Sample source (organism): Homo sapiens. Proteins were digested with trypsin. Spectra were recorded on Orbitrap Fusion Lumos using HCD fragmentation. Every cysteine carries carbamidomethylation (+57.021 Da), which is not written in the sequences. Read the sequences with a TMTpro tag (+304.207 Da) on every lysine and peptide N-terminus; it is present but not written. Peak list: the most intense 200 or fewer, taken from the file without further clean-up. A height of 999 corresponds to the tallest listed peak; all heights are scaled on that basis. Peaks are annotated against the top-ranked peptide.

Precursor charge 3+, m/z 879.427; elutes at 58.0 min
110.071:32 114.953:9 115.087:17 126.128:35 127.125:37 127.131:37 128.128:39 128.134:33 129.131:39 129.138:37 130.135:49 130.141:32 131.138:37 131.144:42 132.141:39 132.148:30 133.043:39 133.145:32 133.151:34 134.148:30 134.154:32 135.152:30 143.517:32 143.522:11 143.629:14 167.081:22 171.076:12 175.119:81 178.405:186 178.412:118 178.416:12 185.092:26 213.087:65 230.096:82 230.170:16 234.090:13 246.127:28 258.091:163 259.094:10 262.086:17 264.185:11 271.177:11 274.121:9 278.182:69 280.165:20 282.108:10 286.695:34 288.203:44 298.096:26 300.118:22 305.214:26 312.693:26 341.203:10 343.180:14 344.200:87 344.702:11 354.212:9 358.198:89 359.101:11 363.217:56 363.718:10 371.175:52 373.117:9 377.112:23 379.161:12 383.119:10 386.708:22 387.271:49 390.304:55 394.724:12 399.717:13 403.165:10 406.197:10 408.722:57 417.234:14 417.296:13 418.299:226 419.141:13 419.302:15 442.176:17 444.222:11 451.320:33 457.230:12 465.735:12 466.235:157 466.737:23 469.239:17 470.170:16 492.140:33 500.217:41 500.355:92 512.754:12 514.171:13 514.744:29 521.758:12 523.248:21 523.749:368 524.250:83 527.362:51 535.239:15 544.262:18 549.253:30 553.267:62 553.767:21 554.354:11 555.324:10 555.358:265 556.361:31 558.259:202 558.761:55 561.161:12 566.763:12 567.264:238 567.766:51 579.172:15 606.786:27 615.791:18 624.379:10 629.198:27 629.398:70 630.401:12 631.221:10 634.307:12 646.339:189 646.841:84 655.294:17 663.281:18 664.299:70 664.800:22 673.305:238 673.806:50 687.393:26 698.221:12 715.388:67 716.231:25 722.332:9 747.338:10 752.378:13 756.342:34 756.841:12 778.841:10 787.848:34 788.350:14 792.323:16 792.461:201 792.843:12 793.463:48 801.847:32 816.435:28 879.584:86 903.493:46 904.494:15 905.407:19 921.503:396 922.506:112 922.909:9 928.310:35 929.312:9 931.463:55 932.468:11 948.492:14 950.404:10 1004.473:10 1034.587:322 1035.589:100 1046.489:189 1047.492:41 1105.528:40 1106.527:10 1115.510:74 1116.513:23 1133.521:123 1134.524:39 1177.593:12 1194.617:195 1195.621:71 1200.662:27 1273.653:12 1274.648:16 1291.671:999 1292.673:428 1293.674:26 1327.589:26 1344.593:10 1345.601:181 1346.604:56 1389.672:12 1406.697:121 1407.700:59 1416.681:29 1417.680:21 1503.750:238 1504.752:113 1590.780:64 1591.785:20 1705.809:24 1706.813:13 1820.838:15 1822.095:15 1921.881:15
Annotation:
  175.12 y1
  288.20 y2
  387.27 y3
  500.36 y4
  629.40 y5
  792.46 y6
  921.50 y7
  1034.59 y8
  1194.62 y9
  1291.67 y10
  646.34 y10 2+
  1406.70 y11
  1503.75 y12
  752.38 y12 2+
  1590.78 y13
  1705.81 y14
  1820.84 y15
  1921.88 y16
  418.30 b1
  555.36 b2
  278.18 b2 2+
  715.39 b3
  358.20 b3 2+
  816.44 b4
  408.72 b4 2+
  931.46 b5
  466.24 b5 2+
  1046.49 b6
  523.75 b6 2+
  1133.52 b7
  567.26 b7 2+
  615.79 b8 2+
  1345.60 b9
  673.31 b9 2+
  801.85 b11 2+
  922.91 b13 2+
  271.18 y2-NH3
  903.49 y7-H2O
  1177.59 y9-NH3
  1273.65 y10-H2O
  1274.65 y10-NH3
  1389.67 y11-NH3
  399.72 b4-H2O 2+
  457.23 b5-H2O 2+
  514.74 b6-H2O 2+
  1115.51 b7-H2O
  558.26 b7-H2O 2+
  606.79 b8-H2O 2+
  1327.59 b9-H2O
  664.30 b9-H2O 2+
  792.84 b11-H2O 2+
  390.30 a1
  527.36 a2
  687.39 a3
  1105.53 a7
  167.08 SP-H2O internal
  185.09 SP internal
  213.09 PD internal
  230.10 PC-CO internal
  234.09 CT-CO internal
  246.13 CI-CO internal
  258.09 PC internal
  262.09 CT internal
  274.12 CI internal
  282.11 DSP-H2O internal
  298.10 HC internal
  300.12 DSP internal
  359.10 CTD-H2O internal
  371.18 PCI internal
  373.12 DPC internal
  377.11 CTD internal
  403.17 CIE internal
  406.20 IEY internal
  419.14 TDDS internal
  470.17 PDPC internal
  492.14 CTDD internal
  500.22 PCIE internal
  514.17 HCTD internal
  535.24 IEYE internal
  663.28 PCIEY internal
  792.32 PCIEYE internal
  110.07 H immonium
  133.04 C(cam) immonium
  305.21 tag ion
  126.13 tag reporter
  127.13 tag reporter
  127.13 tag reporter
  128.13 tag reporter
  128.13 tag reporter
  129.13 tag reporter
  129.14 tag reporter
  130.14 tag reporter
  130.14 tag reporter
  131.14 tag reporter
  131.14 tag reporter
  132.14 tag reporter
  132.15 tag reporter
  133.15 tag reporter
  133.15 tag reporter
  134.15 tag reporter
  134.15 tag reporter
  135.15 tag reporter
  259.09 PC internal iso1
  419.30 b1 iso1
  466.74 b5 2+ iso1
  524.25 b6 2+ iso1
  556.36 b2 iso1
  558.76 b7-H2O 2+ iso1
  567.77 b7 2+ iso1
  630.40 y5 iso1
  646.84 y10 2+ iso1
  664.80 b9-H2O 2+ iso1
  673.81 b9 2+ iso1
  793.46 y6 iso1
  904.49 y7-H2O iso1
  922.51 y7 iso1
  932.47 b5 iso1
  1035.59 y8 iso1
  1047.49 b6 iso1
  1106.53 a7 iso1
  1116.51 b7-H2O iso1
  1134.52 b7 iso1
  1195.62 y9 iso1
  1292.67 y10 iso1
  1293.67 y10 iso2
  1346.60 b9 iso1
  1407.70 y11 iso1
  1504.75 y12 iso1
  1591.79 y13 iso1
  1706.81 y14 iso1
Top hit: IHCTDDSPDPCIEYELVLR
Probability correct: 99%
PTMs: only the fixed ones
Share of listed intensity explained: 85%
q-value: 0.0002
Source protein: Translation initiation factor eIF2 assembly protein (CDC123, O75794)
Residues: 149-167
Protein's organism: Homo sapiens
Specificity: one end was not made by the enzyme